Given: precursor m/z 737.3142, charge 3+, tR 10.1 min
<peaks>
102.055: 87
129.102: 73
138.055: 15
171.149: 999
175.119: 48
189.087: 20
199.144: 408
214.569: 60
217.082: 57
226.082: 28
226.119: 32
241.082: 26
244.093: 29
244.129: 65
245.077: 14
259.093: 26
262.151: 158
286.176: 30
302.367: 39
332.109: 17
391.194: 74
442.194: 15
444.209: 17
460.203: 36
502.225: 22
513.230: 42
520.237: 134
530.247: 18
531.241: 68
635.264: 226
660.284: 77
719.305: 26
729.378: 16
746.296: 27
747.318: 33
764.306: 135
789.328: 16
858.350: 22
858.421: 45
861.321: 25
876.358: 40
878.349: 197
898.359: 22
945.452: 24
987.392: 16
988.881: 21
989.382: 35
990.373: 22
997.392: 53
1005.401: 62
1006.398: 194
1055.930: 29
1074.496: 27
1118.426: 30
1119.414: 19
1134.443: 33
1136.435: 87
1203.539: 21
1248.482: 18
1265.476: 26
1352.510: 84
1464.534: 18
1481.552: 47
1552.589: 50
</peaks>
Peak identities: 175.119 y1 +R, 262.151 y2 +S, 391.194 y3 +E, 520.237 y4 +E, 635.264 y5 +D, 764.306 y6 +E, 878.349 y7 +N, 1136.435 y9 +EE, 1265.476 y10 +E, 1352.510 y11 +S, 1481.552 y12 +E, 1552.589 y13 +A, 898.359 y15²⁺ +DK, 1006.398 y17²⁺ +SE, 1055.930 y18²⁺ +V, 199.144 b2 +VV, 286.176 b3 +S, 530.247 b5 +ED, 729.378 b7 +KA, 858.421 b8 +E, 945.452 b9 +S, 1074.496 b10 +E, 1203.539 b11 +E, 502.225 y4-H2O, 746.296 y6-H2O, 861.321 y7-NH3, 989.382 y8-H2O, 990.373 y8-NH3, 1118.426 y9-H2O, 1119.414 y9-NH3, 1464.534 y12-NH3, 997.392 y17-H2O²⁺, 171.149 a2, 189.087 int. SE-CO, 217.082 int. SE, 226.082 int. EN-H2O, 241.082 int. EE-H2O, 244.093 int. EN, 244.129 int. DK, 245.077 int. ED, 259.093 int. EE, 332.109 int. SED, 444.209 int. EDKA, 460.203 int. SEDK, 102.055 Imm-E
Call: VVSEDKAESEEENEDEESR (prob. 0.99)
PTMs: none
Monoisotopic mass: 2208.9142 Da
Precursor error: +3.0 ppm
Share of listed intensity explained: 84%
Bonds covered: 18 of 18
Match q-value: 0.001
From protein: Uncharacterized protein (JBJ86_02550, A0AAN5PFF7)
Residues whose order the peaks leave open: none

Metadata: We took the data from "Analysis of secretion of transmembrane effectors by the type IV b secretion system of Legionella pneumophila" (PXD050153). The sample is from Legionella pneumophila. Enzyme used for proteolysis: trypsin. Recorded with HCD fragmentation (instrument: Q Exactive).